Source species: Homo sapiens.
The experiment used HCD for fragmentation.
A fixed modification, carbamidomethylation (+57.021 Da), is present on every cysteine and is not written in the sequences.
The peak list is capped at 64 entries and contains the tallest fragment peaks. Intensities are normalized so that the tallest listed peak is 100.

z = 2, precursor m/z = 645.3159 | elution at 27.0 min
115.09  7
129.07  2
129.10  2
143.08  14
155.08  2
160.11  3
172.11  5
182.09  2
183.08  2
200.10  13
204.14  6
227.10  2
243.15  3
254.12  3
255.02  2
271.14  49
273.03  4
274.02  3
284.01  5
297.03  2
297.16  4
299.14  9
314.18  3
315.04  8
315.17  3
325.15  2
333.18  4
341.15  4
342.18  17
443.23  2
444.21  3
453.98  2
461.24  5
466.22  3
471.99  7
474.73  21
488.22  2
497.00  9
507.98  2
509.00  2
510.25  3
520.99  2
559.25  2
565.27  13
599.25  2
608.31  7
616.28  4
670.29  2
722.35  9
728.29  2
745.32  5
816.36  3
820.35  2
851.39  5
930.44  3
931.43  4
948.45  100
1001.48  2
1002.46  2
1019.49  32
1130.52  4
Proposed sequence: AAQAPENFQEGK (99%)
Mods: none | Molecular formula: C55H84N16O20 | Share of listed intensity explained: 82% | Bonds covered: 9 of 11 | Protein's organism: Homo sapiens | Observed mass: 1288.617 Da | Order taken from the database: G11-K12
Explained peaks:
115.09  7 a2
129.07  2 none
129.10  2 y1-H2O
143.08  14 b2
155.08  2 none
160.11  3 none
172.11  5 int(AQ-CO)
182.09  2 none
183.08  2 none
200.10  13 int(AQ)
204.14  6 y2
227.10  2 int(PE)
243.15  3 a3
254.12  3 b3-NH3
255.02  2 none
271.14  49 b3
273.03  4 none
274.02  3 none
284.01  5 none
297.03  2 none
297.16  4 int(QAP)
299.14  9 none
314.18  3 a4
315.04  8 none
315.17  3 y3-H2O
325.15  2 b4-NH3
333.18  4 y3
341.15  4 int(PEN)
342.18  17 b4
443.23  2 y4-H2O
444.21  3 y4-NH3
453.98  2 none
461.24  5 y4
466.22  3 y8-NH3 2+
471.99  7 none
474.73  21 y8 2+
488.22  2 int(PENF)
497.00  9 none
507.98  2 none
509.00  2 none
510.25  3 y9 2+
520.99  2 none
559.25  2 none
565.27  13 y10-H2O 2+
599.25  2 none
608.31  7 y5
616.28  4 int(PENFQ)
670.29  2 none
722.35  9 y6
728.29  2 none
745.32  5 int(PENFQE)
816.36  3 none
820.35  2 none
851.39  5 y7
930.44  3 y8-H2O
931.43  4 y8-NH3
948.45  100 y8
1001.48  2 y9-H2O
1002.46  2 y9-NH3
1019.49  32 y9
1130.52  4 y10-NH3